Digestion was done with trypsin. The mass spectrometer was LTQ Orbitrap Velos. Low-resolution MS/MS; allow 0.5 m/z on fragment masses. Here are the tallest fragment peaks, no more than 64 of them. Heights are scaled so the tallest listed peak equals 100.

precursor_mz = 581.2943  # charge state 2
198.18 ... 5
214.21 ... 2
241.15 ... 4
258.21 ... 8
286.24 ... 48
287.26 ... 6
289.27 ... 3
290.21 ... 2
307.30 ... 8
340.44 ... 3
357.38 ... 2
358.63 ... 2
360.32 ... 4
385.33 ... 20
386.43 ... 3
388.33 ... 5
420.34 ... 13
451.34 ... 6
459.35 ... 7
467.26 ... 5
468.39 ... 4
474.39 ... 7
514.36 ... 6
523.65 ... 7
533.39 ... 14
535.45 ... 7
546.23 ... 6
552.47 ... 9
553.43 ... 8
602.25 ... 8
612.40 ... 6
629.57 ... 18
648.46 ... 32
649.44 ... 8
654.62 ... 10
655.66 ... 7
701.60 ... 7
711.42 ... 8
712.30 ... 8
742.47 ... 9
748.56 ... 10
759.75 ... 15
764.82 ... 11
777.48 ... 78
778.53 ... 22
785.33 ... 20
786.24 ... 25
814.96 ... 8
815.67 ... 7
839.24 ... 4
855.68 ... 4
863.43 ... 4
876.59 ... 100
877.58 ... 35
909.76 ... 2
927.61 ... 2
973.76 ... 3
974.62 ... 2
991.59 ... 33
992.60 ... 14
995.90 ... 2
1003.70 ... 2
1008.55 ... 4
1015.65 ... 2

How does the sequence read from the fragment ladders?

The precursor at m/z 581.2943, charge 2+, has a neutral mass of 1160.574 Da.

Stepping through the y ions from the C-terminus, beginning from water plus a proton (19.018):
y2 307.30: +288.28 = a gap that fits C(+57.02) + K/Q (order open)
y3 420.34: +113.04 = L/I
y4 533.39: +113.05 = L/I
y5 648.46: +115.07 = D
y6 777.48: +129.02 = E
y7 876.59: +99.11 = V
y8 991.59: +115.00 = D
How far from the last y ion to MH+? 169.99 = L/I with the terminal +57.02

Starting from a proton (1.007), the b series reads from the N-terminus:
b2 286.24: +285.23 = a gap that fits E + R, or V + W (order open)
b3 385.33: +99.09 = V
b4 514.36: +129.03 = E
b6 742.47: +228.11 = a gap that fits D + L/I, or E + V, or M + P, or N + N (order open)
b7 855.68: +113.21 = L/I
b8 1015.65: +159.97 = C(+57.02)
How far from the last b ion to MH+ minus water? 127.92 = K/Q

With a calculated mass of 1160.575 Da, [Carbamidomethyl]-IDVEDILC[Carbamidomethyl]K is the matched peptide. Note that the steps do not separate L from I or K from Q.

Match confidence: 85%
Peak assignments:
876.59	y7
777.48	y6
286.24	b2
877.58	y7 isotope
991.59	y8
648.46	y5
778.53	y6 isotope
385.33	b3
992.60	y8 isotope
533.39	y4
420.34	y3
742.47	b6
649.44	y5 isotope
307.30	y2
258.21	a2
514.36	b4
855.68	b7
386.43	b3 isotope
289.27	y2-H2O
357.38	a3
1015.65	b8